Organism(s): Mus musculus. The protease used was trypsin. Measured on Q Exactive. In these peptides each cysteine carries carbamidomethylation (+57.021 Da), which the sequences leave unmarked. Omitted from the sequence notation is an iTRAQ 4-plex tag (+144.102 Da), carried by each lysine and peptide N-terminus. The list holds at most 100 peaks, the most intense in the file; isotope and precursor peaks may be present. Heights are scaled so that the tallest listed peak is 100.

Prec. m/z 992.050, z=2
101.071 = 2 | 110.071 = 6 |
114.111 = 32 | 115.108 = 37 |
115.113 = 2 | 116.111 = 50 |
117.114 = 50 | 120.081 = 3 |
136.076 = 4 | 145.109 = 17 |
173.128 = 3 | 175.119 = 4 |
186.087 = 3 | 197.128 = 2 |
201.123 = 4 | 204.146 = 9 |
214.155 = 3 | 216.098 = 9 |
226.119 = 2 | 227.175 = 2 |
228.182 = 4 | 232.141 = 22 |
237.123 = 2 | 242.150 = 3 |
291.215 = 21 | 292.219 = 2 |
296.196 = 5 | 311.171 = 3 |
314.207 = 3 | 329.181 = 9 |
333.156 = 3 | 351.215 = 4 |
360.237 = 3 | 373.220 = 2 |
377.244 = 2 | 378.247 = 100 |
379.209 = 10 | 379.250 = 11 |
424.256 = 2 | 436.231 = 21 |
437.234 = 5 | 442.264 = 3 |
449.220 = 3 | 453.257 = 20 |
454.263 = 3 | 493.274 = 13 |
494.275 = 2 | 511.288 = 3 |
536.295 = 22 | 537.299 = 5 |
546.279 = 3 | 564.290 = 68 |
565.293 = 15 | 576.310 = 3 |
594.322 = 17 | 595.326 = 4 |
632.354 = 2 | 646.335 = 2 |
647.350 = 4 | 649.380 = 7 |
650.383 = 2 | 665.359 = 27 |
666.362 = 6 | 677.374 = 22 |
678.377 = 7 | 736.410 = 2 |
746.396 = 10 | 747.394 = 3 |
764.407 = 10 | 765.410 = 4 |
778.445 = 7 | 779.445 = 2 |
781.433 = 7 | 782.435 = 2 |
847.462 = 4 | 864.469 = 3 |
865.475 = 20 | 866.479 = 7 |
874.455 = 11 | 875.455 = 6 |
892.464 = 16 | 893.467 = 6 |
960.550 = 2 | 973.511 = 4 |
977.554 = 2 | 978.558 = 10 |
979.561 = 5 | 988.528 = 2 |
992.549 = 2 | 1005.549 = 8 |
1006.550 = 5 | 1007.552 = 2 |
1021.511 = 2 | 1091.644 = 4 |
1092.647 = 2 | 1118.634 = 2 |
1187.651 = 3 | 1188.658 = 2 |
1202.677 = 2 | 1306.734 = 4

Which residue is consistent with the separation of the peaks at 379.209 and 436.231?
The gap is 57.022, which matches glycine (G), residue mass 57.021.

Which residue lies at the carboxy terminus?
K = lysine.

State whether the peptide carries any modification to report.
No, nothing to report.

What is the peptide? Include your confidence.
SFGQLSQLLSIATDSK (0.99)

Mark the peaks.
291.215	y1
378.247	y2
493.274	y3
594.322	y4
665.359	y5
778.445	y6
865.475	y7
978.558	y8
1091.644	y9
1306.734	y11
232.141	b1
379.209	b2
436.231	b3
564.290	b4
677.374	b5
764.407	b6
892.464	b7
1005.549	b8
1118.634	b9
360.237	y2-H2O
576.310	y4-H2O
647.350	y5-H2O
847.462	y7-H2O
960.550	y8-H2O
1202.677	y10-NH3
546.279	b4-H2O
746.396	b6-H2O
874.455	b7-H2O
988.528	b8-NH3
1187.651	b10-H2O
204.146	a1
351.215	a2
536.295	a4
649.380	a5
736.410	a6
864.469	a7
977.554	a8
173.128	int(LS-CO)
186.087	int(GQ)
201.123	int(LS)
214.155	int(QL-CO)
216.098	int(SQ)
227.175	int(LL)
242.150	int(QL)
296.196	int(LLS-H2O)
311.171	int(QLS-H2O)
314.207	int(LLS)
329.181	int(QLS)
333.156	int(FGQ)
442.264	int(LSQL)
101.071	Q immonium
120.081	F immonium
145.109	intact tag
114.111	reporter
115.108	reporter
115.113	reporter
116.111	reporter
117.114	reporter
292.219	y1 13C
379.250	y2 13C
437.234	b3 13C
494.275	y3 13C
537.299	a4 13C
565.293	b4 13C
595.326	y4 13C
650.383	a5 13C
666.362	y5 13C
678.377	b5 13C
747.394	b6-H2O 13C
765.410	b6 13C
779.445	y6 13C
866.479	y7 13C
875.455	b7-H2O 13C
893.467	b7 13C
979.561	y8 13C
1006.550	b8 13C
1007.552	b8 13C2
1092.647	y9 13C
1188.658	b10-H2O 13C

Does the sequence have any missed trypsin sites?
No missed cleavages.